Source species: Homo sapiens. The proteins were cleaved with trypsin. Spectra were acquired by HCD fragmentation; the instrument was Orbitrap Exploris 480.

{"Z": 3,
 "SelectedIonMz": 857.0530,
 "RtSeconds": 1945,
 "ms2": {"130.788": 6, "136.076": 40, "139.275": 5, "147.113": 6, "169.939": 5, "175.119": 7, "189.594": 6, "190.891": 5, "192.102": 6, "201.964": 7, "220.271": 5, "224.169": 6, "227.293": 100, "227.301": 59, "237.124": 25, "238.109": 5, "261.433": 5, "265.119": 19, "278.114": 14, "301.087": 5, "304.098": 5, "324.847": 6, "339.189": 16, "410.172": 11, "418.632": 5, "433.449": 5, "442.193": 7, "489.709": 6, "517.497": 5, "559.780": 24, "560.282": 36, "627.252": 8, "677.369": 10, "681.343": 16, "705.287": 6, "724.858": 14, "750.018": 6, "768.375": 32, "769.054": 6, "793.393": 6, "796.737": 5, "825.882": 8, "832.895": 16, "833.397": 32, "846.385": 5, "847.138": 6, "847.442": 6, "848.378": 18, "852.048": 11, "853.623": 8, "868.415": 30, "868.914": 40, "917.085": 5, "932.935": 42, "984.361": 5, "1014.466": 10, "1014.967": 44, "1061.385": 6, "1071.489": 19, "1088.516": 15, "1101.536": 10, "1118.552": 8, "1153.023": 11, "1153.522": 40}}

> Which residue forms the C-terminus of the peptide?
Residue: arginine (R).

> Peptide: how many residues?
Residues: 24.

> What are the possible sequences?
YTYNYEAESSSGVPGTADSRSATR
Conf.: 99%
Alternatives: none

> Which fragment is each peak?
136.076: imm(Y), 175.119: y1, 237.124: a2, 265.119: b2, 339.189: y6^2+, 410.172: b3-18, 442.193: int. PGTAD, 559.780: y11^2+, 677.369: y6, 681.343: y14^2+, 705.287: b5, 724.858: y15^2+, 768.375: y16^2+, 832.895: y17^2+, 868.415: y18^2+, 868.914: y18^2+ 13C, 932.935: y19^2+, 1014.466: y20^2+, 1071.489: y21^2+, 1101.536: y11-17, 1118.552: y11, 1153.023: y22^2+